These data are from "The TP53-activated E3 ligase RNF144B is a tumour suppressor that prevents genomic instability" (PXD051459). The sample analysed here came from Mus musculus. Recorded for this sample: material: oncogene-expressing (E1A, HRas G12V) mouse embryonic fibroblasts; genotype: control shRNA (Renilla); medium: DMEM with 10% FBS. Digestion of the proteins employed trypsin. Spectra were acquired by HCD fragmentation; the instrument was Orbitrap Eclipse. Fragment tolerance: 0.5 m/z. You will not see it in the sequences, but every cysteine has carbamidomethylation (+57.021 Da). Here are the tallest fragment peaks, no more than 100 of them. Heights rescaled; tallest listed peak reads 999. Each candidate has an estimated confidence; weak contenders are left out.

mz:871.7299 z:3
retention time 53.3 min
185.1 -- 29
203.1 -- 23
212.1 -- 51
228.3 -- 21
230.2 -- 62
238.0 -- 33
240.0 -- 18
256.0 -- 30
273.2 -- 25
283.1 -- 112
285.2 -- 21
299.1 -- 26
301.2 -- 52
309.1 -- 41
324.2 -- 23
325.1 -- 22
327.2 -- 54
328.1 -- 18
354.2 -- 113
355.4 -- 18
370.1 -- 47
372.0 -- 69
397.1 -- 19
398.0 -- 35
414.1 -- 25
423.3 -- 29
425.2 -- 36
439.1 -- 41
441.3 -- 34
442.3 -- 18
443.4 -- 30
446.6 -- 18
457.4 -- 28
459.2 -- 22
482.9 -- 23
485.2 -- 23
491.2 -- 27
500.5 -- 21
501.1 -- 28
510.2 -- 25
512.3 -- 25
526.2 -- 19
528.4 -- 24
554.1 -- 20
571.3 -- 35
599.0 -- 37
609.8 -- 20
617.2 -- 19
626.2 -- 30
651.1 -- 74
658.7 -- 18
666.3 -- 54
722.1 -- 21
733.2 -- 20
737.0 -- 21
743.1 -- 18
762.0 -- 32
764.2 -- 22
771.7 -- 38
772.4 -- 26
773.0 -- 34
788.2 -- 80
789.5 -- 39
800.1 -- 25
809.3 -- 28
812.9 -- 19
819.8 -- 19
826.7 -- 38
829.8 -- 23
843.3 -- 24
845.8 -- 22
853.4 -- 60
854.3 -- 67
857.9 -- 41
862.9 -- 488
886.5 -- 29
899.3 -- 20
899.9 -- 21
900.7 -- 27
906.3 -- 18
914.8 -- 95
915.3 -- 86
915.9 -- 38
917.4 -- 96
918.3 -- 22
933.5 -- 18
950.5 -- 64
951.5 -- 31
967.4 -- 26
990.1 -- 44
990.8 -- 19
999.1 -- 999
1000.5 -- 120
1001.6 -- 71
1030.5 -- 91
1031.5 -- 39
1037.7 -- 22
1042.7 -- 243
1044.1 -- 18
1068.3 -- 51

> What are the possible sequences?
AASAAASSPAGGGGEAQELLEHCGVCR
Assignment confidence: 0.99

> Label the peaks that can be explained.
491.2 (y4), 788.2 (y6 +HC), 917.4 (y7 +E), 1030.5 (y8 +L), 914.8 (y17^2), 999.1 (y19^2 +PA), 1042.7 (y20^2 +S), 230.2 (b3 +AAS), 301.2 (b4 +A), 443.4 (b6 +AA), 283.1 (b4-18), 354.2 (b5-18), 918.3 (y7 M+1), 1031.5 (y8 M+1)

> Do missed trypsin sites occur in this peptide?
Missed sites: 0.

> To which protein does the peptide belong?
Transcription intermediary factor 1-beta (Trim28, Q62318), residues 44 to 70.

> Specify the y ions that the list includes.
y4, y6, y7, y8, y17, y19 and y20.

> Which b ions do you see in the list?
b3, b4 and b6.